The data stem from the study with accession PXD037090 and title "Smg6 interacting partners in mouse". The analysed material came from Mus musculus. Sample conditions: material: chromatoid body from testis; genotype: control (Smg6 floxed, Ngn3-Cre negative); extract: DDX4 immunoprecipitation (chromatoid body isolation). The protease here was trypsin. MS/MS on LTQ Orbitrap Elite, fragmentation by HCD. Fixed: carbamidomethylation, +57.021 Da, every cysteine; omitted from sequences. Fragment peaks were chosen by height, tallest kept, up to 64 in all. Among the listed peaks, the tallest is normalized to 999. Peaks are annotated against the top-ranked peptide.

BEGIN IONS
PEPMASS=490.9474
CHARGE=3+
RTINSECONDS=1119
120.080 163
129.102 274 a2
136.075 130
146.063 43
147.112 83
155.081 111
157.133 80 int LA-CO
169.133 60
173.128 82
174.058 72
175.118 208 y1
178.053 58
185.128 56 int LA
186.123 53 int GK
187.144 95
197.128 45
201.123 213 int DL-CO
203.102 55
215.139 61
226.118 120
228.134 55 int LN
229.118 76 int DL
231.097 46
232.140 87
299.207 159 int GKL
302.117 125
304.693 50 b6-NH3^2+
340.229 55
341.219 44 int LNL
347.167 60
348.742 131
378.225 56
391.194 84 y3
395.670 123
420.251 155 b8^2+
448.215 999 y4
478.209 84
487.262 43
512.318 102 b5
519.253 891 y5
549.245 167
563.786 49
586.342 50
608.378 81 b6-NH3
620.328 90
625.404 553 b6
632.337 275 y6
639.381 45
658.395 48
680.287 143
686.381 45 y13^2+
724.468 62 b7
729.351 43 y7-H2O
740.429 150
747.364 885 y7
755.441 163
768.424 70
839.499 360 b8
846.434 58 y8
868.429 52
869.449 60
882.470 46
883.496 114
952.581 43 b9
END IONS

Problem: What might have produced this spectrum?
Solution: VGKLNLVDLAGSER, very high

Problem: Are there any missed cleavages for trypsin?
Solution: 1 missed, following K3.

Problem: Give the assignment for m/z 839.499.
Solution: The peak at m/z 839.499 comes from b8, that is, the first 8 residues (VGKLNLVD), charge 1+.

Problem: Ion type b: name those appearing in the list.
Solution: b5, b6, b7, b8 and b9.